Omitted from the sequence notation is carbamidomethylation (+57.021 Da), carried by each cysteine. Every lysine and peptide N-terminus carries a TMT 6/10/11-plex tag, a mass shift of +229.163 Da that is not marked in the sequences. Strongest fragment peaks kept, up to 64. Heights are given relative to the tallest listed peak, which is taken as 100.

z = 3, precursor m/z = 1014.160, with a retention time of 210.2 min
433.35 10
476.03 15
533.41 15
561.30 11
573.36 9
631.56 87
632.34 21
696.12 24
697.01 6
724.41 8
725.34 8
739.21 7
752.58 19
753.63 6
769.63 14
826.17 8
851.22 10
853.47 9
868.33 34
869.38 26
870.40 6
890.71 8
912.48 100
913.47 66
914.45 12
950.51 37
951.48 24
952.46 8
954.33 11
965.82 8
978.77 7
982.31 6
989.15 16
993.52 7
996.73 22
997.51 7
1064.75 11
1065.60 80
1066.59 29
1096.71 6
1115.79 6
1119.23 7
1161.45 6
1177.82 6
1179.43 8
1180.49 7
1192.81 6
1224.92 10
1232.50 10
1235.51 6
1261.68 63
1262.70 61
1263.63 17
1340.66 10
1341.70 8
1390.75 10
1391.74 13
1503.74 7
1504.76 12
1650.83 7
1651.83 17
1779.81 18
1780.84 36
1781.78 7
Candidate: DIDPELPSDEYFEPVDPEYQGK [very strong]
Elemental formula: C132[13C]8H204N26[15N]2O47; Explained intensity: 66%; Backbone bonds with an ion: 13 of 21; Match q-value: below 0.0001; Species: Rattus norvegicus; Precursor neutral mass: 3039.458 Da
Labelled peaks: 433.35 is y2, 561.30 is y3, 724.41 is y4, 853.47 is y5, 950.51 is y6, 476.03 is y6^2, 1065.60 is y7, 533.41 is y7^2, 1261.68 is y9, 631.56 is y9^2, 1390.75 is y10, 696.12 is y10^2, 769.63 is y11^2, 851.22 is y12^2, 573.36 is b3, 912.48 is b6, 1096.71 is b8, 1340.66 is b10, 1503.74 is b11, 752.58 is b11^2, 1650.83 is b12, 826.17 is b12^2, 1779.81 is b13, 890.71 is b13^2, 913.47 is b6 iso1, 951.48 is y6 iso1, 1066.59 is y7 iso1, 1262.70 is y9 iso1, 1341.70 is b10 iso1

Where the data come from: Source species: Rattus norvegicus. Sample details: strain: Han Wistar (RjHan:WI); time: 12 weeks on diet; diet: CDAA and CSAA animals mixed in one TMT plex. Digestion: trypsin. MS2 spectra: CID, acquired on Orbitrap Fusion Lumos. MS2 resolution: low (0.5 m/z tolerance).